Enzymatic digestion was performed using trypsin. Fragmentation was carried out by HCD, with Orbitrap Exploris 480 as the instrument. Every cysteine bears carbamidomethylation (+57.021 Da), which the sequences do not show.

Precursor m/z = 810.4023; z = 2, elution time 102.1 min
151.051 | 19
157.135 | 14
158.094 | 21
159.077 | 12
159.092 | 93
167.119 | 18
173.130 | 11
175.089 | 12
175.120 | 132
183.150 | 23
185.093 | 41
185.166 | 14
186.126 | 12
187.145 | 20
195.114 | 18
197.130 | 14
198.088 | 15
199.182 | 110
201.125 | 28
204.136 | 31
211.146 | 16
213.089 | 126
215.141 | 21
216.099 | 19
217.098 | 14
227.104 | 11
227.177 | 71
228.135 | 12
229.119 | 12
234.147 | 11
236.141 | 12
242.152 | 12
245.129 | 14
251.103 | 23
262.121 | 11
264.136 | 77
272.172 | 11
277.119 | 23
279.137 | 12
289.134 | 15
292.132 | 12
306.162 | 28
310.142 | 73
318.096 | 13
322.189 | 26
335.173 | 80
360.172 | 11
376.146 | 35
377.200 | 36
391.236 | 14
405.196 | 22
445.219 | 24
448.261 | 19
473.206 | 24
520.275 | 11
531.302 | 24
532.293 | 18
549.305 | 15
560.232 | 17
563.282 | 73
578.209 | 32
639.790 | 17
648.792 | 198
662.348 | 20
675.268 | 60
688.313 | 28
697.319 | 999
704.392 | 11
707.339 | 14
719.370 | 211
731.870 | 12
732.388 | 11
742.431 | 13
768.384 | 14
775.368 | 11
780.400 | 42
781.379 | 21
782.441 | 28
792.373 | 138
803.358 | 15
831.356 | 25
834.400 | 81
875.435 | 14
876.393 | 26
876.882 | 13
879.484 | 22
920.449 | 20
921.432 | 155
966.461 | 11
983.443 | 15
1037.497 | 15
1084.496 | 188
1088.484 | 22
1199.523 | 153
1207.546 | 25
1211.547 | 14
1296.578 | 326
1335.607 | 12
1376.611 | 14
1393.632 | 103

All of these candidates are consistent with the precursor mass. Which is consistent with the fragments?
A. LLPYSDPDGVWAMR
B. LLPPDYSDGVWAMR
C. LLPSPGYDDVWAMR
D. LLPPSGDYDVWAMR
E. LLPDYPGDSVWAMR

Choose B, LLPPDYSDGVWAMR. Matched fragment ions of the b and y series: 12 for A, 15 for B, 10 for C, 11 for D and 11 for E.

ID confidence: 99%
Labelled peaks:
* 158.094 = y1-NH3
* 159.092 = W immonium
* 167.119 = int. PP-CO
* 175.120 = y1
* 183.150 = int. LP-CO
* 185.093 = int. PD-CO
* 195.114 = int. PP
* 199.182 = a2
* 211.146 = int. LP
* 213.089 = int. PD
* 227.177 = b2
* 251.103 = int. YS
* 289.134 = y2-NH3
* 306.162 = y2
* 310.142 = int. PPD
* 360.172 = y3-NH3
* 377.200 = y3
* 473.206 = int. PPDY
* 563.282 = y4
* 578.209 = int. PDYSD
* 639.790 = y11-H2O^2
* 648.792 = y11^2
* 662.348 = y5
* 675.268 = int. PPDYSD
* 688.313 = y12-H2O^2
* 697.319 = y12^2
* 719.370 = y6
* 834.400 = y7
* 921.432 = y8
* 1084.496 = y9
* 1199.523 = y10
* 1296.578 = y11
* 1376.611 = y12-NH3
* 1393.632 = y12